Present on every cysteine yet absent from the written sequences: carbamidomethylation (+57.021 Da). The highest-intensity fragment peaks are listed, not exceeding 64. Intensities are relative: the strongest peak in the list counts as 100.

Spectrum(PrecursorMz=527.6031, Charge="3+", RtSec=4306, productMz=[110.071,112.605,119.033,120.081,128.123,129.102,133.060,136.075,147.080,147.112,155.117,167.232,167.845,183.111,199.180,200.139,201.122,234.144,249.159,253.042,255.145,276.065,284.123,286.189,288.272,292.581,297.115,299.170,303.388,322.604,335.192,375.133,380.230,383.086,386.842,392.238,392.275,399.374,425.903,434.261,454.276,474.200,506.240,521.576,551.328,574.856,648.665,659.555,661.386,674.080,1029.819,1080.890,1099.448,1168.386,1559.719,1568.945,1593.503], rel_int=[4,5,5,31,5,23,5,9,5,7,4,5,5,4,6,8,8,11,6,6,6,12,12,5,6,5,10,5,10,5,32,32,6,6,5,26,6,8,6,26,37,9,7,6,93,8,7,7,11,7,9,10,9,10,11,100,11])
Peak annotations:
  120.081 imm F
  129.102 y1-H2O
  147.112 y1
  234.144 y2
  276.065 b2
  335.192 y3
  375.133 b3
  434.261 y4
  474.200 b4
  506.240 internal CVVF
  661.386 y6
Ranked matches:
1) DCVVFAVENIVTSK (prob. 0.99)
Modifications: only the fixed ones | Monoisotopic mass: 1579.7916 Da | Intensity explained: 27% | Backbone bonds with an ion: 8 of 13 | From protein: Proteasome subunit alpha type-3 (G4VHX9) | Protein positions: 44-57 | Order taken from the database: D1-C2, F5-E8, N9-I10

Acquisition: The sample comes from Schistosoma mansoni. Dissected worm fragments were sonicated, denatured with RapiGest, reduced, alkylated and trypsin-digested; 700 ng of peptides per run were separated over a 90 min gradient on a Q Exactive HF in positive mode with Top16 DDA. Sample conditions: material: esophageal fragment of adult worm; time: adult, 45 days after mouse infection. The digesting enzyme was trypsin. Measured on Q Exactive HF.